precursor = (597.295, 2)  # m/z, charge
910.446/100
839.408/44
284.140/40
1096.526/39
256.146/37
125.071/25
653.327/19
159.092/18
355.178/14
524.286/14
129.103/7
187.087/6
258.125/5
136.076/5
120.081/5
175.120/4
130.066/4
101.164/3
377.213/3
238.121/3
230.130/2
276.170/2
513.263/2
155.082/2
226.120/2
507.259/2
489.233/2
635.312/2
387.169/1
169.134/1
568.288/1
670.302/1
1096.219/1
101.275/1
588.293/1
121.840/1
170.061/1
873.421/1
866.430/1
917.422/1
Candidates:
  PWAWEFTTR, 99%
Elemental formula: C58H76N14O14 | Monoisotopic mass: 1192.5665 Da | Order not fixed by the main ion series: none
Peak identities:
910.446/100 <y7>
839.408/44 <y6>
284.140/40 <b2>
1096.526/39 <y8>
256.146/37 <a2>
125.071/25 <none>
653.327/19 <y5>
159.092/18 <Imm-W>
355.178/14 <b3>
524.286/14 <y4>
129.103/7 <none>
187.087/6 <none>
258.125/5 <int. WA>
136.076/5 <none>
120.081/5 <Imm-F>
175.120/4 <y1>
130.066/4 <none>
101.164/3 <none>
377.213/3 <y3>
238.121/3 <none>
230.130/2 <int. WA-CO>
276.170/2 <y2>
513.263/2 <none>
155.082/2 <none>
226.120/2 <none>
507.259/2 <y4-NH3>
489.233/2 <none>
635.312/2 <y5-H2O>
387.169/1 <int. AWE>
169.134/1 <none>
568.288/1 <none>
670.302/1 <b5>
1096.219/1 <none>
101.275/1 <none>
588.293/1 <p-H2O++>
121.840/1 <none>
170.061/1 <none>
873.421/1 <none>
866.430/1 <none>
917.422/1 <none>

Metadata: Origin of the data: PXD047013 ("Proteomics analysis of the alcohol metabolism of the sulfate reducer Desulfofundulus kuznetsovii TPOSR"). Derived from Desulfofundulus sp. TPOSR. Conditions of this sample: strain: TPOSR (DSM 110707); genome: GCF_011393055.1; material: cells; treatment: lactate (20 mM) as electron donor; time: mid-exponential phase. Enzyme: trypsin. Which instrument and fragmentation? Orbitrap Exploris 480 and HCD.